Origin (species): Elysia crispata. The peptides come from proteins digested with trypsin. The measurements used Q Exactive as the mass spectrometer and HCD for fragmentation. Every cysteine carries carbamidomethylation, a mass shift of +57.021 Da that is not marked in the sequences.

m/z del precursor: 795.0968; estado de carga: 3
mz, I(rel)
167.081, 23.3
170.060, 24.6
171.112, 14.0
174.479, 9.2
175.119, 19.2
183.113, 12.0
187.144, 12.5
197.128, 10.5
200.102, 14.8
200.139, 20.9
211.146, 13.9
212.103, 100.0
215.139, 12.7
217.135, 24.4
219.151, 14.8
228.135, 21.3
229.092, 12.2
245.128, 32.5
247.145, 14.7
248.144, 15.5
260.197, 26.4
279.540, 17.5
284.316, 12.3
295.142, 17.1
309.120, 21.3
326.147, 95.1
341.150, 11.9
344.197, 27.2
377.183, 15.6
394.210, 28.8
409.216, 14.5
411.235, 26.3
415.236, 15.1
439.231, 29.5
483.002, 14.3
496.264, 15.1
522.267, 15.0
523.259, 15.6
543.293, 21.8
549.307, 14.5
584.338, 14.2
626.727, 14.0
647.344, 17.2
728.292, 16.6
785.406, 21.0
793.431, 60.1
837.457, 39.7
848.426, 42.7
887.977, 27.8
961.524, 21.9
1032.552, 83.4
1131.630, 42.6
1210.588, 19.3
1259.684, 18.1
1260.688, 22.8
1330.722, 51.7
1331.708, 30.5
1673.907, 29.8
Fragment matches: 260.197 = y2, 848.426 = y7, 961.524 = y8, 1032.552 = y9, 1131.630 = y10, 1259.684 = y11, 1330.722 = y12, 1673.907 = y15, 837.457 = y15^2, 887.977 = y16^2, 171.112 = b2, 326.147 = internal PNN, 344.197 = internal PFV, 415.236 = internal PFVA, 439.231 = internal IPNN, 543.293 = internal PFVAQ, 1260.688 = y11 13C
Candidate sequences:
  GIPNNLTPFVAQVAIGMRDELK (high)
Calculated monoisotopic mass: 2382.2730 Da; Error: -1.8 ppm; Intensity explained: 42%; Bond coverage: 10 of 21; From protein: UDP-glucose 4-epimerase (RRG08_002050, A0AAE1DHQ6); Organism: Elysia crispata